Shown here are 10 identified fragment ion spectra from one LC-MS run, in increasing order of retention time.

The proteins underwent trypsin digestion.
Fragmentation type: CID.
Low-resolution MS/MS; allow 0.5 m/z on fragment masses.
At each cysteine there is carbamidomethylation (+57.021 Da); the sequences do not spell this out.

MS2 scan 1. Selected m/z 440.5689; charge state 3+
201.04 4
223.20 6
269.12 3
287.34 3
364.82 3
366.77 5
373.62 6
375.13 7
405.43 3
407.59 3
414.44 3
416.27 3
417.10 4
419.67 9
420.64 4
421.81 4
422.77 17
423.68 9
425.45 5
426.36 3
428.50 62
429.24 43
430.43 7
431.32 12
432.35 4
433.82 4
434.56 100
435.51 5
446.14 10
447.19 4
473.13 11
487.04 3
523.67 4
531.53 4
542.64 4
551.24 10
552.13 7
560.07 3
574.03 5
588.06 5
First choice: VTNTATGTQATVR, probability 99%
Formula: C53H94N18O21
Precursor mass error: +0.6 ppm
Cleavages seen: 4 of 12
Annotation: 375.13 = y3, 446.14 = y4, 417.10 = y8^2, 201.04 = b2, 487.04 = b5, 473.13 = b10^2, 551.24 = y11-H2O^2, 428.50 = b9-H2O^2, 434.56 = parent-H2O^3, 447.19 = y4 iso1

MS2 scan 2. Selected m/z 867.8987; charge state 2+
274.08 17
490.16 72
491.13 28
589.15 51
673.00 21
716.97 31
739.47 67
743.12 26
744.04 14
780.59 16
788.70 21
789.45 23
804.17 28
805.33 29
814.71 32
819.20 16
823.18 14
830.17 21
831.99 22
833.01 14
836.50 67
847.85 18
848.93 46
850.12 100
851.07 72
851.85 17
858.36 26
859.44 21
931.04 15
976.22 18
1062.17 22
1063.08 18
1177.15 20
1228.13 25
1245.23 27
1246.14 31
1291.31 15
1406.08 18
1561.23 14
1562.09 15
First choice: SAVADNDSGNSQVSEVR, probability 99%
Formula: C67H111N23O31
Precursor mass error: +0.7 ppm
Cleavages seen: 10 of 16
Annotation: 274.08 = y2, 490.16 = y4, 589.15 = y5, 716.97 = y6, 804.17 = y7, 1062.17 = y10, 1177.15 = y11, 1291.31 = y12, 739.47 = y14^2, 788.70 = y15^2, 673.00 = b7, 931.04 = b10, 1245.23 = b13, 743.12 = b8-NH3, 1228.13 = b13-NH3, 491.13 = y4 iso1, 744.04 = b8-NH3 iso1, 1063.08 = y10 iso1

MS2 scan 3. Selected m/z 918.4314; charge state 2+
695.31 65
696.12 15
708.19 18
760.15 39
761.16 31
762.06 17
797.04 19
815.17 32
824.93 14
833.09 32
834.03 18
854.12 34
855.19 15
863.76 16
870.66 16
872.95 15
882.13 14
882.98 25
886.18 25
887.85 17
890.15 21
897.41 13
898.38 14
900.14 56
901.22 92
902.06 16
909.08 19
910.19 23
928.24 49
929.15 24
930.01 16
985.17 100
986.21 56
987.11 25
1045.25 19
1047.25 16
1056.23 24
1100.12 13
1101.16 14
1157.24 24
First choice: TSGSGTSTTAGPAPNATAMR, probability 90%
Formula: C72H122N24O30S
Precursor mass error: +0.2 ppm
Cleavages seen: 5 of 19
Annotation: 760.15 = y7, 928.24 = y9, 985.17 = y10, 1056.23 = y11, 1157.24 = y12, 833.09 = b10-H2O, 890.15 = b11-H2O, 909.08 = parent-H2O^2, 834.03 = b10-H2O iso1, 929.15 = y9 iso1, 986.21 = y10 iso1

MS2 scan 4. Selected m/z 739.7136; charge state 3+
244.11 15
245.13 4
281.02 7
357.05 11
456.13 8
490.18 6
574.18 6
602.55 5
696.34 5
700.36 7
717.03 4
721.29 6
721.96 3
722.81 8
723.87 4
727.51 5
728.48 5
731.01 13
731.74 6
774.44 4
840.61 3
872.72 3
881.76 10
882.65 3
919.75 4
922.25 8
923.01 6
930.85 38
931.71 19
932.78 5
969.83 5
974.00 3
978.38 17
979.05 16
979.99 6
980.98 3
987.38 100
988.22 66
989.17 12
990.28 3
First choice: GHAPDGQNVAAEGQQSTIVIPK, probability 90%
Formula: C94H153N29O33
Precursor mass error: +0.2 ppm
Cleavages seen: 7 of 21
Annotation: 244.11 = y2, 357.05 = y3, 456.13 = y4, 574.18 = b12^2, 602.55 = b13^2, 731.01 = b15^2, 774.44 = b16^2, 881.76 = b18^2, 930.85 = b19^2, 987.38 = b20^2, 978.38 = b20-H2O^2

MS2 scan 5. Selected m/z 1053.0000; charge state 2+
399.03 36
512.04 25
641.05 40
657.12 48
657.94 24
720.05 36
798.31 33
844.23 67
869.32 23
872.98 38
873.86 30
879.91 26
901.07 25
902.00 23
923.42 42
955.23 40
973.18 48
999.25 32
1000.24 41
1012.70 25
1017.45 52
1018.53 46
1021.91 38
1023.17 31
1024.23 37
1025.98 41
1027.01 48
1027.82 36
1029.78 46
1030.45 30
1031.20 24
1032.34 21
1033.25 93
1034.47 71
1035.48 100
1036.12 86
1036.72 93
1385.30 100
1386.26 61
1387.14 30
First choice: VCSPYLPESVTGGTPAANER, probability 90%
Formula: C89H141N25O32S
Precursor mass error: -1.9 ppm
Cleavages seen: 6 of 19
Annotation: 657.12 = y6, 973.18 = y10, 1385.30 = y14, 879.91 = y17^2, 923.42 = y18^2, 720.05 = b6, 1033.25 = b9, 657.94 = y6 iso1, 1386.26 = y14 iso1

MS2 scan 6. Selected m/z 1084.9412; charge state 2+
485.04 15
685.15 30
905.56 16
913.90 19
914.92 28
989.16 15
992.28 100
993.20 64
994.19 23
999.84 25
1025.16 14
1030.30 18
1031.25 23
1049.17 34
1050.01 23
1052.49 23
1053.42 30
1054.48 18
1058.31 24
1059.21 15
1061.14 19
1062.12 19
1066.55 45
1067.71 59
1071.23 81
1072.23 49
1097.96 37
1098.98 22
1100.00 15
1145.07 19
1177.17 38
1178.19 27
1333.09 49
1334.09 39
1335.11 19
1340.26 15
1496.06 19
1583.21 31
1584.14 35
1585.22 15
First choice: GIGDGSVSYGMDDSDDIYM(+15.99)R, probability 90%
Formula: C88H133N23O37S2
Precursor mass error: +0.2 ppm
Cleavages seen: 8 of 19
Annotation: 485.04 = y3, 914.92 = y7, 1030.30 = y8, 1145.07 = y9, 1333.09 = y11, 1583.21 = y13, 913.90 = y16^2, 999.84 = y18^2, 1334.09 = y11 iso1, 1584.14 = y13 iso1

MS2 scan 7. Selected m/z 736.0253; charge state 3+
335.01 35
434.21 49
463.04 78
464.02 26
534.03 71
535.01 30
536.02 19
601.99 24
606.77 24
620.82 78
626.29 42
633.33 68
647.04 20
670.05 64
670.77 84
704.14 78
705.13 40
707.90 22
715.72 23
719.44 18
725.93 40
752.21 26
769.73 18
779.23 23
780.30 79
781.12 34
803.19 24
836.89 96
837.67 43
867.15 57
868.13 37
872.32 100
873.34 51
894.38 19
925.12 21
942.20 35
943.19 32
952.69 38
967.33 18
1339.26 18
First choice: FIASSYGTGENIVYGLAQCR, probability 90%
Formula: C97H148N26O31S
Precursor mass error: +0.7 ppm
Cleavages seen: 9 of 19
Annotation: 335.01 = y2, 463.04 = y3, 534.03 = y4, 647.04 = y5, 704.14 = y6, 867.15 = y7, 434.21 = y7^2, 769.73 = y14^2, 894.38 = y16^2, 620.82 = b12^2, 670.77 = b13^2, 752.21 = b14^2, 780.30 = b15^2, 836.89 = b16^2, 872.32 = b17^2, 464.02 = y3 iso1, 535.01 = y4 iso1, 705.13 = y6 iso1, 868.13 = y7 iso1

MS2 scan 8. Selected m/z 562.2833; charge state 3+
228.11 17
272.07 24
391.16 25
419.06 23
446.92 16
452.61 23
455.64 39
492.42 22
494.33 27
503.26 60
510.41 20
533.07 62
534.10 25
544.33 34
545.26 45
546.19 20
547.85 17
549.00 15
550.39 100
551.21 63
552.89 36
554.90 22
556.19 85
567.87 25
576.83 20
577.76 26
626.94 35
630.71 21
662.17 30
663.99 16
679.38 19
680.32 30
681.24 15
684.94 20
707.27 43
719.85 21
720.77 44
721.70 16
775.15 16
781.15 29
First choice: LNAYEALETFNFPR, probability 99%
Formula: C78H113N19O23
Precursor mass error: +1.4 ppm
Cleavages seen: 9 of 13
Annotation: 272.07 = y2, 419.06 = y3, 533.07 = y4, 680.32 = y5, 781.15 = y6, 391.16 = y6^2, 455.64 = y7^2, 547.85 = y9^2, 228.11 = b2, 662.17 = b6, 775.15 = b7, 452.61 = b8^2, 503.26 = b9^2, 576.83 = b10^2, 707.27 = b12^2, 494.33 = b9-H2O^2, 567.87 = b10-H2O^2, 556.19 = parent-H2O^3, 534.10 = y4 iso1, 681.24 = y5 iso1

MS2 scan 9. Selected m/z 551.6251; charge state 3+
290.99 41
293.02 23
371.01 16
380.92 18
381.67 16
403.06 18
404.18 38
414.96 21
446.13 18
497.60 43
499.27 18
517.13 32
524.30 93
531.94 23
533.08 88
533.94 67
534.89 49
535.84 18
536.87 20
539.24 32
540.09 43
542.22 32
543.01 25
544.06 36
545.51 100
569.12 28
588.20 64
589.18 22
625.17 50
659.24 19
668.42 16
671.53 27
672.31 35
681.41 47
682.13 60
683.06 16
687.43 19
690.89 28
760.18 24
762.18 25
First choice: FESEVVAMTAALLGSK, probability 95%
Formula: C73H121N17O24S
Precursor mass error: +2.6 ppm
Cleavages seen: 7 of 15
Annotation: 290.99 = y3, 404.18 = y4, 517.13 = y5, 588.20 = y6, 659.24 = y7, 760.18 = y8, 446.13 = y9^2, 762.18 = b7, 497.60 = b9^2, 533.08 = b10^2, 569.12 = b11^2, 625.17 = b12^2, 682.13 = b13^2, 524.30 = b10-H2O^2, 545.51 = parent-H2O^3, 589.18 = y6 iso1

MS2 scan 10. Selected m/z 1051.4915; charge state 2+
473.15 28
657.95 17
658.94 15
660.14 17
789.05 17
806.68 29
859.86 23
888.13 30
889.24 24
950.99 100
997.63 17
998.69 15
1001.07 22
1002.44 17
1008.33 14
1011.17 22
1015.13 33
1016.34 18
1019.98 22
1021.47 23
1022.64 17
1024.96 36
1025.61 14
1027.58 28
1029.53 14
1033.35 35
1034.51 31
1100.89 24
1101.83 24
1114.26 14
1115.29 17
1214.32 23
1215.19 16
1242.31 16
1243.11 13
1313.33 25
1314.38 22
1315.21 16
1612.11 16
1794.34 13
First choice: (-17.03)-QMSCPAMAQLLSNTLYYK, probability 90%
Formula: C92H144N22O28S3
Precursor mass error: +0.1 ppm
Cleavages seen: 8 of 17
Annotation: 473.15 = y3, 888.13 = y7, 1001.07 = y8, 1114.26 = y9, 1242.31 = y10, 1313.33 = y11, 806.68 = y14^2, 657.95 = b6, 789.05 = b7, 859.86 = b8, 1214.32 = b11, 1215.19 = b11 iso1, 1243.11 = y10 iso1, 1314.38 = y11 iso1